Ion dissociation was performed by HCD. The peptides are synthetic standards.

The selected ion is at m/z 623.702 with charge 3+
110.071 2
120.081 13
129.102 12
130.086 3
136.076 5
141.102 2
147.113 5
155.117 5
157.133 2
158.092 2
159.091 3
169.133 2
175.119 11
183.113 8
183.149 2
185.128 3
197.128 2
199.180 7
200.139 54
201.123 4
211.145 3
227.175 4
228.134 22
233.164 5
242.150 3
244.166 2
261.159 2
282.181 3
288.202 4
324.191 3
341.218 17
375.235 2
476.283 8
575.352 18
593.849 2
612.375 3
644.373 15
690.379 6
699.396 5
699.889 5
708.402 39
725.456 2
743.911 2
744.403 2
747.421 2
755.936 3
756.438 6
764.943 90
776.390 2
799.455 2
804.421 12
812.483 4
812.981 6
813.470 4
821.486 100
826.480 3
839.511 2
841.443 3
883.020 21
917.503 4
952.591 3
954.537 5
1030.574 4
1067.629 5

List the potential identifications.
NLLLQTRLINDVTSIR (99%)

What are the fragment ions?
y1-NH3 = 158.092, y1 = 175.119, internal VT-H2O = 183.113, internal LL-CO = 199.180, a2 = 200.139, internal VT = 201.123, internal LL = 227.175, b2 = 228.134, internal LQ = 242.150, y2 = 288.202, b3-NH3 = 324.191, b3 = 341.218, y3 = 375.235, y4 = 476.283, y5 = 575.352, y10²⁺ = 593.849, y11²⁺ = 644.373, y6 = 690.379, y12-H2O²⁺ = 699.396, y12-NH3²⁺ = 699.889, y12²⁺ = 708.402, y13-H2O²⁺ = 755.936, y13-NH3²⁺ = 756.438, y13²⁺ = 764.943, y7 = 804.421, y14-H2O²⁺ = 812.483, y14-NH3²⁺ = 812.981, y14²⁺ = 821.486, b7 = 839.511, y8 = 917.503, b8 = 952.591

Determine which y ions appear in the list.
y1, y2, y3, y4, y5, y6, y7, y8, y10, y11, y12, y13 and y14.

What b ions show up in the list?
b2, b3, b7 and b8.